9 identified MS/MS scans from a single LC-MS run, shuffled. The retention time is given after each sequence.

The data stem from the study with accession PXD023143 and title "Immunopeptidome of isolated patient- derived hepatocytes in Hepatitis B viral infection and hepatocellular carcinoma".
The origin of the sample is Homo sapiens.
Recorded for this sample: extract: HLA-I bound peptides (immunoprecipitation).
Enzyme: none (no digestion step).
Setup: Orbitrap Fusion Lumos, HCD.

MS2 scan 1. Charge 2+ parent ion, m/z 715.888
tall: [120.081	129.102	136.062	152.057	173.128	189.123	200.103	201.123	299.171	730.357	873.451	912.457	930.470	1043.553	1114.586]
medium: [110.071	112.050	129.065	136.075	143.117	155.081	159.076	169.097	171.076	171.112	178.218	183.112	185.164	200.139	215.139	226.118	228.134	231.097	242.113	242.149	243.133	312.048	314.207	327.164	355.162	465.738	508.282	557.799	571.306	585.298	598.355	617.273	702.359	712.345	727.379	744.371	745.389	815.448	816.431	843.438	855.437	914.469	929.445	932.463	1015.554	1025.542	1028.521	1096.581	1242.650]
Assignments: 189.123 [y2] | 201.123 [b2] | 314.207 [b3] | 598.355 [b7] | 745.389 [b8] | 873.451 [b10] | 930.470 [b11] | 1043.553 [b12] | 1114.586 [b13] | 1242.650 [b14] | 171.112 [y2-H2O] | 299.171 [y3-H2O] | 183.112 [b2-H2O] | 727.379 [b8-H2O] | 855.437 [b10-H2O] | 912.457 [b11-H2O] | 1025.542 [b12-H2O] | 1096.581 [b13-H2O] | 173.128 [a2] | 1015.554 [a12] | 228.134 [IGG internal] | 242.149 [AGI internal]
Candidate: TVIGGGLM(+15.99)GAGIAQVA, 99%
Retention time: 75.7 min

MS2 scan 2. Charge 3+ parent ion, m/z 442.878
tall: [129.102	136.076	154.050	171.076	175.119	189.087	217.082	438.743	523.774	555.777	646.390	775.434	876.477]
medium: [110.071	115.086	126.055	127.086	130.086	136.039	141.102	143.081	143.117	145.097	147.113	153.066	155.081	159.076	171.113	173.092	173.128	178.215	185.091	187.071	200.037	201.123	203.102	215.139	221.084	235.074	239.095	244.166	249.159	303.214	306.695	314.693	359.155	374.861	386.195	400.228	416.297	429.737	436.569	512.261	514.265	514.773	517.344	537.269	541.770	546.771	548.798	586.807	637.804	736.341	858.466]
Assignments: 175.119 [y1] | 303.214 [y2] | 416.297 [y3] | 517.344 [y4] | 646.390 [y5] | 775.434 [y6] | 876.477 [y7] | 438.743 [y7^2] | 512.261 [y8^2] | 555.777 [y9^2] | 217.082 [b2] | 314.693 [y5-H2O^2] | 858.466 [y7-H2O] | 429.737 [y7-H2O^2] | 523.774 [y9-CH4SO^2] | 546.771 [y9-H2O^2] | 189.087 [a2] | 215.139 [TL internal] | 235.074 [SM(+15.99) internal]
Candidate: SESM(+15.99)TEETLKR, 99%
Retention time: 27.6 min

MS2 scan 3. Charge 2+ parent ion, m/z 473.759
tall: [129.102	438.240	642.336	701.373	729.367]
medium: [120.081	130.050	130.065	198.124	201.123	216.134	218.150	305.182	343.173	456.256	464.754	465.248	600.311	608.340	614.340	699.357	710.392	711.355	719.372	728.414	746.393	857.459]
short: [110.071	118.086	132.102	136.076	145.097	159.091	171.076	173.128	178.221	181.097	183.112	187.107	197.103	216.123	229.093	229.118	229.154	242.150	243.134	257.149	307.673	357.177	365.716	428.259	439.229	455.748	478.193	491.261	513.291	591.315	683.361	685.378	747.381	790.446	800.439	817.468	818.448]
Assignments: 218.150 [y2] | 305.182 [y3] | 491.261 [y4] | 817.468 [y7] | 130.050 [b1] | 343.173 [b3] | 456.256 [b4] | 642.336 [b5] | 729.367 [b6] | 857.459 [b7] | 201.123 [y2-NH3] | 800.439 [y7-NH3] | 439.229 [b4-NH3] | 711.355 [b6-H2O] | 428.259 [a4] | 614.340 [a5] | 701.373 [a6] | 464.754 [precursor-H2O^2] | 465.248 [precursor-NH3^2] | 198.124 [SK-H2O internal] | 216.134 [SK internal] | 513.291 [GRLW internal] | 159.091 [W immonium]
Candidate: (+42.01)-SGRLWSKA, 99%
Retention time: 51.3 min

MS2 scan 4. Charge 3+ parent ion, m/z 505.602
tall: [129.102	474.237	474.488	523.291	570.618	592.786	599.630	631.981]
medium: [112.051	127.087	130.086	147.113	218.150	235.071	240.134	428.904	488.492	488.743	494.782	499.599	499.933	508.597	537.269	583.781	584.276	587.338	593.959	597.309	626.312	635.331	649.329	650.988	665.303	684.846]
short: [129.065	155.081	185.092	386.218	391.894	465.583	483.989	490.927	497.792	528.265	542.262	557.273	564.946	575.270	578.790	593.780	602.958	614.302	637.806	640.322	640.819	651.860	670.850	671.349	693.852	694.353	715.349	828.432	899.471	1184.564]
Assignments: 147.113 [y1] | 218.150 [y2] | 494.782 [y9^2] | 523.291 [y10^2] | 587.338 [y11^2] | 391.894 [y11^3] | 651.860 [y12^2] | 1184.564 [b11] | 592.786 [b11^2] | 649.329 [b12^2] | 684.846 [b13^2] | 129.102 [y1-H2O] | 130.086 [y1-NH3] | 583.781 [b11-H2O^2] | 640.322 [b12-H2O^2] | 640.819 [b12-NH3^2] | 185.092 [a2] | 499.599 [precursor-H2O^3] | 386.218 [RTQ internal] | 499.933 [precursor-H2O^3 isotope]
Candidate: (-17.03)-QTEKGGRTQSQLAK, 99%
Retention time: 24.1 min

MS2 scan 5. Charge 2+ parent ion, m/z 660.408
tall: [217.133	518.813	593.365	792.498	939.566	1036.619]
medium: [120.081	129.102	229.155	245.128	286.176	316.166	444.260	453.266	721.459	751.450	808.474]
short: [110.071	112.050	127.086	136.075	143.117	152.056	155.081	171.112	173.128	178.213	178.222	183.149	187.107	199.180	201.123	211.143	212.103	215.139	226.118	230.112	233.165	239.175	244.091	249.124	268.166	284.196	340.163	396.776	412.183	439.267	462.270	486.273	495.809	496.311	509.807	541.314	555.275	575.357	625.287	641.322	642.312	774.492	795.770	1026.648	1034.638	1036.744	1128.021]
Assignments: 229.155 [y2] | 286.176 [y3] | 496.311 [y5] | 593.365 [y6] | 721.459 [y7] | 792.498 [y8] | 939.566 [y9] | 1036.619 [y10] | 518.813 [y10^2] | 575.357 [y11^2] | 171.112 [b2] | 284.196 [b3] | 1034.638 [b10] | 211.143 [y2-H2O] | 268.166 [y3-H2O] | 143.117 [a2] | 127.086 [GP-CO internal] | 155.081 [GP internal] | 217.133 [PF-CO internal] | 245.128 [PF internal] | 316.166 [PFA internal] | 444.260 [PFAK internal] | 462.270 [PPLGP internal] | 541.314 [PFAKP internal] | 120.081 [F immonium]
Candidate: LGIPFAKPPLGPL, 99%
Retention time: 92.9 min

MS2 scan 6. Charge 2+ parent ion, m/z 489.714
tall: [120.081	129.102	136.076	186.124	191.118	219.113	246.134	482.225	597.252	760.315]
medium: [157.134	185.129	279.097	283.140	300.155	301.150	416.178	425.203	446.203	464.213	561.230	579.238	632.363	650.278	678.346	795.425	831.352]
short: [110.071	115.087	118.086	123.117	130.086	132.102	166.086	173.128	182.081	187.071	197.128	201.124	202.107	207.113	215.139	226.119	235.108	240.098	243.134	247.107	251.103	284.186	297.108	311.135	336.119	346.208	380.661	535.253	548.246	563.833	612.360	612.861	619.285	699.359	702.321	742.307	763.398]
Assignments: 182.081 [y1] | 297.108 [y2] | 425.203 [y3] | 482.225 [y4] | 597.252 [y5] | 760.315 [y6] | 380.661 [y6^2] | 831.352 [y7] | 416.178 [y7^2] | 219.113 [b2] | 279.097 [y2-H2O] | 464.213 [y4-H2O] | 579.238 [y5-H2O] | 742.307 [y6-H2O] | 191.118 [a2] | 186.124 [GK internal] | 207.113 [AY-CO internal] | 235.108 [AY internal] | 301.150 [DGK internal] | 336.119 [YDG internal] | 120.081 [F immonium] | 136.076 [Y immonium]
Candidate: FAYDGKDY, 99%
Retention time: 50.8 min

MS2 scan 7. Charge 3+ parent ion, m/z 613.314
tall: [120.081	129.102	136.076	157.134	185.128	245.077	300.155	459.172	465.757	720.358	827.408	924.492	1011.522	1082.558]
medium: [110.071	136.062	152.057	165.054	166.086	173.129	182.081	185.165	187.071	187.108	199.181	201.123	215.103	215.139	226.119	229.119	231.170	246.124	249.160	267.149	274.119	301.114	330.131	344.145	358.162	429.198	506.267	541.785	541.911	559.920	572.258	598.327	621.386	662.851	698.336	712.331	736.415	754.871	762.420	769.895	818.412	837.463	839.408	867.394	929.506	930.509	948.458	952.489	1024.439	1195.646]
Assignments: 231.170 [y2] | 621.386 [y5] | 736.415 [y6] | 837.463 [y7] | 924.492 [y8] | 1011.522 [y9] | 506.267 [y9^2] | 1082.558 [y10] | 541.785 [y10^2] | 1195.646 [y11] | 598.327 [y11^2] | 662.851 [y12^2] | 720.358 [y13^2] | 769.895 [y14^2] | 185.128 [b2] | 300.155 [b3] | 827.408 [b8] | 818.412 [y15-H2O^2] | 157.134 [a2] | 187.108 [DV-CO internal] | 201.123 [LD-CO internal] | 215.103 [DV internal] | 229.119 [LD internal] | 245.077 [DE internal] | 330.131 [DVD internal] | 344.145 [VDE internal] | 358.162 [DEI internal] | 429.198 [DEIA internal] | 459.172 [DVDE internal] | 110.071 [H immonium]
Candidate: ALDVDEIASSTDRPHLV, 99%
Retention time: 69.3 min

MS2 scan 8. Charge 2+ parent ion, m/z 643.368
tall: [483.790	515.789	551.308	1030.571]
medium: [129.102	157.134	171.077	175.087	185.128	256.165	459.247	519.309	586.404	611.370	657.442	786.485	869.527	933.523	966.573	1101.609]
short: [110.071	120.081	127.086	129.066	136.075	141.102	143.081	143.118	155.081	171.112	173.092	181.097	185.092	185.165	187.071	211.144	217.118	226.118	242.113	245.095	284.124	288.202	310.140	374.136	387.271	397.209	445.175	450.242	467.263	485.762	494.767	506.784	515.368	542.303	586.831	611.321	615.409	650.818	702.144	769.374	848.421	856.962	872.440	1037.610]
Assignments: 288.202 [y2] | 387.271 [y3] | 515.368 [y4] | 586.404 [y5] | 657.442 [y6] | 786.485 [y7] | 933.523 [y8] | 467.263 [y8^2] | 1030.571 [y9] | 515.789 [y9^2] | 1101.609 [y10] | 551.308 [y10^2] | 185.128 [b2] | 256.165 [b3] | 966.573 [y9-CH4SO] | 483.790 [y9-CH4SO^2] | 506.784 [y9-H2O^2] | 1037.610 [y10-CH4SO] | 519.309 [y10-CH4SO^2] | 542.303 [y10-H2O^2] | 157.134 [a2] | 611.370 [precursor-CH4SO^2] | 143.081 [AA internal] | 245.095 [PM(+15.99) internal] | 374.136 [PM(+15.99)E internal] | 445.175 [APM(+15.99)E internal]
Candidate: ALAPM(+15.99)EAAKVRI, 99%
Retention time: 51.9 min

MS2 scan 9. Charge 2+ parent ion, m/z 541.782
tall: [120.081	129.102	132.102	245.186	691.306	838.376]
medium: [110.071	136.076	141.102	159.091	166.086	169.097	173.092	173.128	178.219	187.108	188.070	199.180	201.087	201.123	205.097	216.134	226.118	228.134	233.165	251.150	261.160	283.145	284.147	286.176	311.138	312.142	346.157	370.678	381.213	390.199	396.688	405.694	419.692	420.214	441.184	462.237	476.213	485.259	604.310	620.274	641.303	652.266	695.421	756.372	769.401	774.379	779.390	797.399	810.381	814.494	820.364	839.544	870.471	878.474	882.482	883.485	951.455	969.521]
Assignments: 132.102 [y1] | 245.186 [y2] | 620.274 [b5] | 691.306 [b6] | 346.157 [b6^2] | 838.376 [b7] | 419.692 [b7^2] | 951.455 [b8] | 774.379 [b7-CH4SO] | 820.364 [b7-H2O] | 810.381 [a7] | 173.092 [EA-CO internal] | 201.087 [EA internal] | 216.134 [SK internal] | 233.165 [FL-CO internal] | 261.160 [FL internal] | 476.213 [QEAF internal] | 120.081 [F immonium]
Candidate: M(+15.99)SKQEAFLL, 95%
Retention time: 68.7 min